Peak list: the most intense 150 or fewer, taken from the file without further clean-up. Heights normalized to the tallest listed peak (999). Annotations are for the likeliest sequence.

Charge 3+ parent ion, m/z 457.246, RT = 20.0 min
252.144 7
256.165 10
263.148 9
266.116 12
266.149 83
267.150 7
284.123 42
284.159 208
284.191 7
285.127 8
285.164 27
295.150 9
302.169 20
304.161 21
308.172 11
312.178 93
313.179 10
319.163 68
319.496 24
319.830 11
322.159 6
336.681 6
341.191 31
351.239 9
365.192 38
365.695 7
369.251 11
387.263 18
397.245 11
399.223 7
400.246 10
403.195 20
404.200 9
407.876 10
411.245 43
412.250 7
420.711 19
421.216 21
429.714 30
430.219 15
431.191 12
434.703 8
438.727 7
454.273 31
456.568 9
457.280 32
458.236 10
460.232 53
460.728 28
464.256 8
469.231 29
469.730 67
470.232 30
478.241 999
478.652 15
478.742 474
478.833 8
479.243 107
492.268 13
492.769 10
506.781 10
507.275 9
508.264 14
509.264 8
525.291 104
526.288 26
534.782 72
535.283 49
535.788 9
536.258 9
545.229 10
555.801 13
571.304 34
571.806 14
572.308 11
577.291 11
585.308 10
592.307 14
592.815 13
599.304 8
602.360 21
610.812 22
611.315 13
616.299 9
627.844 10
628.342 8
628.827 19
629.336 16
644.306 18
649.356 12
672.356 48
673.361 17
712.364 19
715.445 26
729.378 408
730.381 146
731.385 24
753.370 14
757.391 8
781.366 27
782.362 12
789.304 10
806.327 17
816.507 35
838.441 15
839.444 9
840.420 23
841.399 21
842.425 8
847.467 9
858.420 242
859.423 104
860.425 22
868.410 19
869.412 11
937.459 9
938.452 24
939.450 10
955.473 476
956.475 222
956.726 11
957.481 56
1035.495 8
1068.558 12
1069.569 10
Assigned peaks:
- 312.18: y2
- 411.25: y3
- 525.29: y4
- 263.15: y4^2+
- 672.36: y5
- 336.68: y5^2+
- 729.38: y6
- 365.19: y6^2+
- 858.42: y7
- 429.71: y7^2+
- 955.47: y8
- 478.24: y8^2+
- 1068.56: y9
- 534.78: y9^2+
- 585.31: y10^2+
- 628.83: y11^2+
- 302.17: b3
- 295.15: y2-17
- 507.28: y4-18
- 508.26: y4-17
- 841.40: y7-17
- 420.71: y7-18^2+
- 937.46: y8-18
- 938.45: y8-17
- 469.23: y8-18^2+
- 469.73: y8-17^2+
- 284.16: b3-18
- 397.25: b4-18
- 284.12: PEG internal
- 399.22: STLP internal
- 431.19: PEGF internal
- 644.31: PEGFNV internal
- 285.13: PEG internal isotope
- 285.16: b3-18 isotope
- 313.18: y2 isotope
- 365.70: y6^2+ isotope
- 412.25: y3 isotope
- 430.22: y7^2+ isotope
- 470.23: y8-17^2+ isotope
- 478.74: y8^2+ isotope
- 479.24: y8^2+ 2nd isotope
- 509.26: y4-17 isotope
- 535.28: y9^2+ isotope
- 535.79: y9^2+ 2nd isotope
- 673.36: y5 isotope
- 730.38: y6 isotope
- 731.39: y6 2nd isotope
- 859.42: y7 isotope
- 860.43: y7 2nd isotope
- 939.45: y8-17 isotope
- 956.48: y8 isotope
- 957.48: y8 2nd isotope
- 1069.57: y9 isotope
Assignment: LSTLPEGFNVHR
Conf.: 99%
Competing matches: none
Formula: C61H96N18O18
Cleavages seen: 10 of 11
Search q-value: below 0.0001
Order not shown by the fragments: H11-R12

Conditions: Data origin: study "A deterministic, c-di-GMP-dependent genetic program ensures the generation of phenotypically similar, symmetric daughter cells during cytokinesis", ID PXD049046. Organism: Myxococcus xanthus. Conditions of this sample: material: cells; treatment: biotin 100 µM and cephalexin 35 µg/ml; time: 4 h; medium: 1% CTT liquid medium; extract: streptavidin enrichment of biotinylated proteins, on-bead tryptic digest. The protease used was trypsin. The instrument in this experiment was Orbitrap Exploris 480; ions were fragmented by HCD.